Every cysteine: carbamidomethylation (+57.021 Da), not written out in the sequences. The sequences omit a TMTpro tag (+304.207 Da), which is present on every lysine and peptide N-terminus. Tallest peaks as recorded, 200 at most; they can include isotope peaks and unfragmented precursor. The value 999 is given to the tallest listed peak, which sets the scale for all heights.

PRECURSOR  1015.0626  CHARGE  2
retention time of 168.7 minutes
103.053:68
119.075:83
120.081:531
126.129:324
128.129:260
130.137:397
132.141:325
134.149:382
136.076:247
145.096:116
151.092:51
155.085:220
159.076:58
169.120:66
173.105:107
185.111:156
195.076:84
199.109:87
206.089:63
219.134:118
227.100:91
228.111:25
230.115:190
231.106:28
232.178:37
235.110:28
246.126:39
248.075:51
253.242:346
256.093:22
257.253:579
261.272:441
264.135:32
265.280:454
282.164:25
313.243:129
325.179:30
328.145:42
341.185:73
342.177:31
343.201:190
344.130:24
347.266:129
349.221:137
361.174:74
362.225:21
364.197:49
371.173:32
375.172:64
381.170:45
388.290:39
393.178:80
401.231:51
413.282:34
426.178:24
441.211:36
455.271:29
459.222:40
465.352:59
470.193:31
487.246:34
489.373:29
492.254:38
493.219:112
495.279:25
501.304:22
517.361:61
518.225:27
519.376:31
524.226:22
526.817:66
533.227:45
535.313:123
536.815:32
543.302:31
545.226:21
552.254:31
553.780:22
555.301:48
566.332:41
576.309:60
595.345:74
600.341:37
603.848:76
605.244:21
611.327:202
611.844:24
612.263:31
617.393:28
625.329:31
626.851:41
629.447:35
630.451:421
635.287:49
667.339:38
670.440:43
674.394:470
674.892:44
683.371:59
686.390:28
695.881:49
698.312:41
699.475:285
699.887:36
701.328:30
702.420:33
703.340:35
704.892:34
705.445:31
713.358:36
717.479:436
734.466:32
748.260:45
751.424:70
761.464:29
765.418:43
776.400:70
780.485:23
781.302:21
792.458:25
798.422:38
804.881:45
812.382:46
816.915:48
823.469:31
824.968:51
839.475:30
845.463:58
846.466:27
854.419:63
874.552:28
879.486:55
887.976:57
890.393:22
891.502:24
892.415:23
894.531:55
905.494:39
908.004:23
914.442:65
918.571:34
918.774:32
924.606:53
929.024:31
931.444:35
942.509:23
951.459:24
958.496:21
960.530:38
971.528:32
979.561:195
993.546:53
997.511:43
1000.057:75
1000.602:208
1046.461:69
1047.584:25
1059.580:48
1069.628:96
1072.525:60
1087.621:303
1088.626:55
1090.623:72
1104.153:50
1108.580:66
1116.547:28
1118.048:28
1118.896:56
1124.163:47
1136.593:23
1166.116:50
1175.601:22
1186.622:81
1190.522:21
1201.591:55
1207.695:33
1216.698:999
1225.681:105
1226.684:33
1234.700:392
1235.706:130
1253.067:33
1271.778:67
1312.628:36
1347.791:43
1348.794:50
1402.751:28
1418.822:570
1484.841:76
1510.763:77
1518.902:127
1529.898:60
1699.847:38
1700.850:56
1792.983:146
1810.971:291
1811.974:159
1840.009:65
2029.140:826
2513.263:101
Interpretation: VILSPEGSFIATQYSL
Reliability: 0.99
Alternative assignments: -
Elemental formula: C88[13C]7H150N18[15N]2O28
Theoretical neutral mass: 2028.1104 Da
Explained intensity: 38%
Bonds covered: 9 of 15
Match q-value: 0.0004
Organism: Cricetulus griseus
Neutral mass: 2028.111 Da
Stretches of unproven order: V1-I2, P5-G7, T12-Y14, S15-L16
Fragment assignments: 219.134 y2, 1312.628 y12, 517.361 b2, 630.451 b3, 717.479 b4, 1000.602 b7, 1087.621 b8, 1234.700 b9, 1347.791 b10, 1418.822 b11, 1810.971 b14, 699.475 b4-H2O, 1069.628 b8-H2O, 1216.698 b9-H2O, 1792.983 b14-H2O, 489.373 a2, 393.178 int(TQY), 518.225 int(PEGSF), 120.081 imm F, 136.076 imm Y, 126.129 reporter, 128.129 reporter, 130.137 reporter, 132.141 reporter, 134.149 reporter, 1088.626 b8 iso1, 1235.706 b9 iso1, 1348.794 b10 iso1, 1811.974 b14 iso1

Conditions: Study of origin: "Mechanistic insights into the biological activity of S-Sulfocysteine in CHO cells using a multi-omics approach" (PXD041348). Species sampled: Cricetulus griseus. The proteins had been digested by trypsin. Data acquired on timsTOF Pro.